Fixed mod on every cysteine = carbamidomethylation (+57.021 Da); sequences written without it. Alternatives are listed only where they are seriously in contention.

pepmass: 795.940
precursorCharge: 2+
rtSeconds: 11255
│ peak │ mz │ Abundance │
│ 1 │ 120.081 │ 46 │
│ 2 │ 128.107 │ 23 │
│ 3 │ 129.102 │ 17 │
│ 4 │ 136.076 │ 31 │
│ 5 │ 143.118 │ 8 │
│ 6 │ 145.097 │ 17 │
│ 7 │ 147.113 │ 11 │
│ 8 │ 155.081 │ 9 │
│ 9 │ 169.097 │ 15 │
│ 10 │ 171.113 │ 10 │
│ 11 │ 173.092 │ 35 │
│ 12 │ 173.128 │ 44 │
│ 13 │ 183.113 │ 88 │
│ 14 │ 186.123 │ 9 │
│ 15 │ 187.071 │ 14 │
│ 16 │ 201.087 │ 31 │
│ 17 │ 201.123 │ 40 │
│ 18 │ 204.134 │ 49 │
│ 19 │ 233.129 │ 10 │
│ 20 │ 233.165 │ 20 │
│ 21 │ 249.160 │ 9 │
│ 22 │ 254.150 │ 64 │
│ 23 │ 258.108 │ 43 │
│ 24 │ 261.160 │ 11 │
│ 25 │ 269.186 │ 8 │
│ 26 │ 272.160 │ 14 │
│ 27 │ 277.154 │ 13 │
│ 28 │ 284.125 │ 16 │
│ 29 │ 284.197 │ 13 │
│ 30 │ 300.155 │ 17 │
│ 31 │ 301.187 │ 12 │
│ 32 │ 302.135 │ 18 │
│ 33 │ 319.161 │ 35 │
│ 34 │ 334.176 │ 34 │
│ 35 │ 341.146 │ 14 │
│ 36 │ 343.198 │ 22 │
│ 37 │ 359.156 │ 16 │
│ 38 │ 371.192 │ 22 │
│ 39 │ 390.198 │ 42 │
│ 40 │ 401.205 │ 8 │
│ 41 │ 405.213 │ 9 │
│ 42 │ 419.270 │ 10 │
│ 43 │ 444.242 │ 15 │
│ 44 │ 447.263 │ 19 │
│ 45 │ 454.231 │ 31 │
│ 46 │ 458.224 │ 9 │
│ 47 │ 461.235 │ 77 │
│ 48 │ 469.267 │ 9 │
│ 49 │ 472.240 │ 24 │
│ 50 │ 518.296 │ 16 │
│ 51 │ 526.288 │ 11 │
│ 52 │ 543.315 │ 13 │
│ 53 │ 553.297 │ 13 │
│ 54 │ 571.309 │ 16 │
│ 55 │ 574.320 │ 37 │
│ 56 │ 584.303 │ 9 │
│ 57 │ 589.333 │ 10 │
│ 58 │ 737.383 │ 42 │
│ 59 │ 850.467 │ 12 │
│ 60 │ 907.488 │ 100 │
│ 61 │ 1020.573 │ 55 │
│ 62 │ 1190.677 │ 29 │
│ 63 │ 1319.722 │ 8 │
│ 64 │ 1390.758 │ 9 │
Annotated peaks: 907.488 y(9) | 183.113 b(2)-H2O | 461.235 y(5) | 254.150 b(3)-H2O | 1020.573 y(10) | 204.134 y(2) | 173.128 a(2) | 258.108 internal-AEG | 390.198 y(4) | 737.383 y(7) | 201.123 b(2) | 574.320 y(6) | 173.092 internal-TA | 319.161 y(3) | 334.176 internal-GLY | 201.087 internal-AE | 136.076 immonium Y | 1190.677 y(12) | 371.192 internal-AEGL | 447.263 internal-IGLY | 302.135 y(3)-NH3 | 300.155 internal-EGL | 129.102 y(1)-H2O | 145.097 internal-TA-CO | 359.156 internal-TAEG | 571.309 b(6) | 187.071 internal-EG | 272.160 b(3) | 284.197 internal-GLI | 277.154 internal-LY | 543.315 a(6) | 553.297 b(6)-H2O | 850.467 y(8) | 147.113 y(1) | 171.113 internal-GL | 458.224 b(5) | 155.081 internal-TA-H2O | 1390.758 y(14) | 249.160 internal-LY-CO | 186.123 y(2)-H2O | 1319.722 y(13) | 143.118 internal-GL-CO | 401.205 b(4)
Proposed peptide: VTAEGLIGLYIAADGK [high, 99%]
Modified residues: none | Elemental formula: C72H119N17O23 | Theoretical neutral mass: 1589.8665 Da | Backbone bonds with an ion: 14 of 15 | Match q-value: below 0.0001 | Source protein: Elongation factor Ts (tsf, Q7WJ93) | Position in protein: 56-71 | Neutral mass: 1589.865 Da | Stretches of unproven order: V1-T2

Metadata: The sample comes from Bordetella bronchiseptica. Sample details: material: cells; medium: Stainer-Scholte medium. Enzyme: trypsin. The instrument used was Q Exactive.